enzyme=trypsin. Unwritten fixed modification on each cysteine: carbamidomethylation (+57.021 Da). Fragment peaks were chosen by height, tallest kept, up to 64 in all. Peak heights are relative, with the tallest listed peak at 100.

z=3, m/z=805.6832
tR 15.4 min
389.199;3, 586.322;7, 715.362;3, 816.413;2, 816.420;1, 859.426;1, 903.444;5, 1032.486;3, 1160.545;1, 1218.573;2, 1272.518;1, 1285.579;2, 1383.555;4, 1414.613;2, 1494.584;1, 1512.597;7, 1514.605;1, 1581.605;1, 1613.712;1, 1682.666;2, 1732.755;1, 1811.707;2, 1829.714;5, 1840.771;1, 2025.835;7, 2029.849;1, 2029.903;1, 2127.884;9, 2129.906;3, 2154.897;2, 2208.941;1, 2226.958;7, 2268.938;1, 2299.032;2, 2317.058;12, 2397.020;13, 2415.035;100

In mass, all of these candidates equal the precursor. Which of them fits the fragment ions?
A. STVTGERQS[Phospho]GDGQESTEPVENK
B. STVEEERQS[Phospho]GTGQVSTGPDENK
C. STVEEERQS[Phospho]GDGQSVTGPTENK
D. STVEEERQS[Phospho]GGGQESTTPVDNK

Which one? A, STVTGERQS[Phospho]GDGQESTEPVENK. b and y ions matched in the spectrum: 17 for A, 5 for B, 5 for C and 4 for D.

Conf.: 0.98
Fragment assignments: {"b4": 389.199, "y5": 586.322, "y6": 715.362, "y7": 816.413, "b8": 859.426, "y8": 903.444, "y9": 1032.486, "y10": 1160.545, "b13-H3PO4": 1285.579, "b13": 1383.555, "b14-H3PO4": 1414.613, "b14-H2O": 1494.584, "b14": 1512.597, "b15-H2O": 1581.605, "b16-H2O": 1682.666, "b17-H2O": 1811.707, "b17": 1829.714, "y16": 1840.771, "b19": 2025.835, "y19-H3PO4": 2029.903, "y19": 2127.884, "b20": 2154.897, "y20-H2O": 2208.941, "y20": 2226.958, "b21": 2268.938, "precursor": 2415.035}